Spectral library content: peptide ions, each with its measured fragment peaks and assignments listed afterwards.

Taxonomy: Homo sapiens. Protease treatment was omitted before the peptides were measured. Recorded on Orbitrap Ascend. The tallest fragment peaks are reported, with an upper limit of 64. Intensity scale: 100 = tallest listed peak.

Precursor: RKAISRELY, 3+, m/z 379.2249
110.071 ... 13,
112.087 ... 5 <imm. R-NH3>,
115.087 ... 9,
120.081 ... 46,
129.102 ... 24,
132.102 ... 8,
136.076 ... 37 <imm. Y>,
147.045 ... 4,
157.109 ... 8,
164.627 ... 4,
165.055 ... 13,
166.087 ... 11,
178.123 ... 17,
182.082 ... 17 <y1>,
207.113 ... 8,
221.169 ... 15,
266.126 ... 7,
277.676 ... 10,
285.204 ... 9 <b2>,
286.188 ... 20,
309.535 ... 5,
318.539 ... 4,
318.873 ... 7,
320.168 ... 5,
324.215 ... 20,
324.515 ... 7,
324.549 ... 46,
325.201 ... 5,
356.239 ... 5 <b3>,
356.734 ... 6 <b6^2>,
358.213 ... 5,
361.149 ... 16,
373.227 ... 7,
375.235 ... 5,
396.239 ... 4,
407.257 ... 14,
411.703 ... 10,
412.741 ... 5 <b7-NH3^2>,
442.278 ... 6,
451.268 ... 6,
459.257 ... 5,
463.801 ... 16,
477.796 ... 6 <b8^2>,
478.300 ... 10,
479.784 ... 4,
488.287 ... 6,
493.283 ... 6,
508.260 ... 5,
538.298 ... 36,
559.337 ... 7,
579.297 ... 5,
580.309 ... 5 <y4>,
616.379 ... 32,
627.344 ... 5,
637.369 ... 11,
667.343 ... 17 <y5>,
687.420 ... 8,
716.481 ... 5,
752.855 ... 5,
841.502 ... 36 <b7>,
871.560 ... 14,
971.852 ... 5,
989.651 ... 5,
1134.692 ... 100
Estimated probability: 99%